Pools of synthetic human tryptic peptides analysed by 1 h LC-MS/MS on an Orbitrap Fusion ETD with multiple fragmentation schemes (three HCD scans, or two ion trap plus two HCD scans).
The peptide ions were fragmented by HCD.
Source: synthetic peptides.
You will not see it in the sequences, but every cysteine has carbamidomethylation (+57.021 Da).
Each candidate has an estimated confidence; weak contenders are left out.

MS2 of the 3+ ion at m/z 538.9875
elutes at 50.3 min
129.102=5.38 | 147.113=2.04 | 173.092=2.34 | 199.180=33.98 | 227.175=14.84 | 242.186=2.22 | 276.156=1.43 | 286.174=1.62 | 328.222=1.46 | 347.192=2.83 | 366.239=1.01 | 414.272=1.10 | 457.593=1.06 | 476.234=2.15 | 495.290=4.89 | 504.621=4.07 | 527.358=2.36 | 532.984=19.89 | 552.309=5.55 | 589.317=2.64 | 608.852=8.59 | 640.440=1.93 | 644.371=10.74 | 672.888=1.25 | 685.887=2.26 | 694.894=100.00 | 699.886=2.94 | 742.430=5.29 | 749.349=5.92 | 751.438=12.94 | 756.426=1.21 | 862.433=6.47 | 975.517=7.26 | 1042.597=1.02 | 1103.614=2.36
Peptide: LLTALKLLCLEAEK
Assignment confidence: 99%
PTMs: only the fixed ones | Chemical formula: C73H131N17O21S | Calculated monoisotopic mass: 1613.9426 Da | Bonds covered: 13 of 13 | Neutral mass: 1613.941 Da | Residues the ladder does not order: none
Fragment ions:
  147.113 y1
  276.156 y2
  347.192 y3
  476.234 y4
  589.317 y5
  749.349 y6
  862.433 y7
  975.517 y8
  1103.614 y9
  552.309 y9^2
  608.852 y10^2
  644.371 y11^2
  694.894 y12^2
  751.438 y13^2
  227.175 b2
  328.222 b3
  640.440 b6
  129.102 y1-H2O
  685.887 y12-H2O^2
  742.430 y13-H2O^2
  199.180 a2
  532.984 prec-H2O^3
  173.092 int. TA
  242.186 int. LK
  286.174 int. LTA
  414.272 int. TALK